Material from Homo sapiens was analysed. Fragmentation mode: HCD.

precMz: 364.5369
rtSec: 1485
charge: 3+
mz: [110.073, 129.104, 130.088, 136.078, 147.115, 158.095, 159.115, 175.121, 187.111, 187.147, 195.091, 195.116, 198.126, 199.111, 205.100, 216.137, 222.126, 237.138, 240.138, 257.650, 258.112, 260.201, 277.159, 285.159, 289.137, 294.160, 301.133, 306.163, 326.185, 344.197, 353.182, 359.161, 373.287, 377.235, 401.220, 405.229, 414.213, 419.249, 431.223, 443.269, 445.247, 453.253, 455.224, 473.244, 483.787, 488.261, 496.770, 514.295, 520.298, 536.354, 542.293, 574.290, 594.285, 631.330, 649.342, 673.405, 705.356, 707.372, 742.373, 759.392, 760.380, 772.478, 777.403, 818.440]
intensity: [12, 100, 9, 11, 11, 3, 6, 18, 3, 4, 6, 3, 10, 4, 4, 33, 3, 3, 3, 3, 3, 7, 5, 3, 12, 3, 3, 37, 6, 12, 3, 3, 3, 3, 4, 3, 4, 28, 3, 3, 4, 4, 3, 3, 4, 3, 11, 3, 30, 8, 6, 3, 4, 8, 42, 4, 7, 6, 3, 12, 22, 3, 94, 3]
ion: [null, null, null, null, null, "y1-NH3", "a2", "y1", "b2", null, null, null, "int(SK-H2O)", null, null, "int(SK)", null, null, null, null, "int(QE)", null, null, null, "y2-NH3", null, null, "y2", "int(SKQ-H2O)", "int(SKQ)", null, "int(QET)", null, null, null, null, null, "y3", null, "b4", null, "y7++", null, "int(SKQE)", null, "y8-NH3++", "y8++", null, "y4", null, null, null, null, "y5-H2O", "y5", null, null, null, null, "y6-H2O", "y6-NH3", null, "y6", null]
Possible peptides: {"VSKQETIMR": 0.99}
PTMs: none; Monoisotopic mass: 1090.5805 Da; Measured neutral mass: 1090.589 Da; Stretches of unproven order: none